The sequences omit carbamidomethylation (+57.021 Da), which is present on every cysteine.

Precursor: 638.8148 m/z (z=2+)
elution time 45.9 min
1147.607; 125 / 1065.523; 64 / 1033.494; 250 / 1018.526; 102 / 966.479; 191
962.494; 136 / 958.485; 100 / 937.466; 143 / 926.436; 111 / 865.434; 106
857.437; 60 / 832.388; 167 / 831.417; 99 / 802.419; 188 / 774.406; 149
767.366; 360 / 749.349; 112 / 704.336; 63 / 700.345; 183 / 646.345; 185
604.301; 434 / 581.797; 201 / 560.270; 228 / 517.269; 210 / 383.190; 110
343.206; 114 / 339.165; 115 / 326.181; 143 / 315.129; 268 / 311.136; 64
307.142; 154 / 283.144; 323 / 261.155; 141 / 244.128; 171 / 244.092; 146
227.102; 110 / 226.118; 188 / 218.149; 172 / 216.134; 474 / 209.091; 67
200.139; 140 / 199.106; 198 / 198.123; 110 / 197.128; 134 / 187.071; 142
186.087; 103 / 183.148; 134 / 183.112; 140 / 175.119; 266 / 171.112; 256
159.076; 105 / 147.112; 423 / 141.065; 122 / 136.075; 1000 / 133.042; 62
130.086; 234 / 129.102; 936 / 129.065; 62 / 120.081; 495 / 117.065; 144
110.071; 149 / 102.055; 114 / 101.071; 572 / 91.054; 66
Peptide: ADQLQQNFANK [good]
Mods: none
Chemical formula: C54H85N17O19
Calculated monoisotopic mass: 1275.6208 Da
Bonds covered: 4 of 10
Protein match: Uncharacterized protein (MEDL_66016, A0A8S3VAE8)
Residues: 42-52
Organism: Mytilus edulis
Neutral mass: 1275.615 Da
Residues whose order the peaks leave open: A1-D2, L4-A9
Peak assignments: {"y1": 147.112, "y2": 261.155, "y8": 962.494, "b2": 187.071, "b3": 315.129, "y1-H2O": 129.102, "y1-NH3": 130.086, "y2-NH3": 244.128, "y6-NH3": 704.336, "y7-NH3": 832.388, "a2": 159.076, "imm(Q)": 101.071, "imm(F)": 120.081}

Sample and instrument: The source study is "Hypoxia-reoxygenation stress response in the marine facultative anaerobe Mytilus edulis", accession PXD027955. Organism of origin: Mytilus edulis. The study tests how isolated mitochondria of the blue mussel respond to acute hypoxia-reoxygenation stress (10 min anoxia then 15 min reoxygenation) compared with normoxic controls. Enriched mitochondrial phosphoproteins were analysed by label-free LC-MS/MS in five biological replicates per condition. Sample details: material: digestive gland mitochondria; extract: phosphoprotein enrichment; treatment: normoxic control. The digesting enzyme was trypsin. Analysis was carried out on Q Exactive.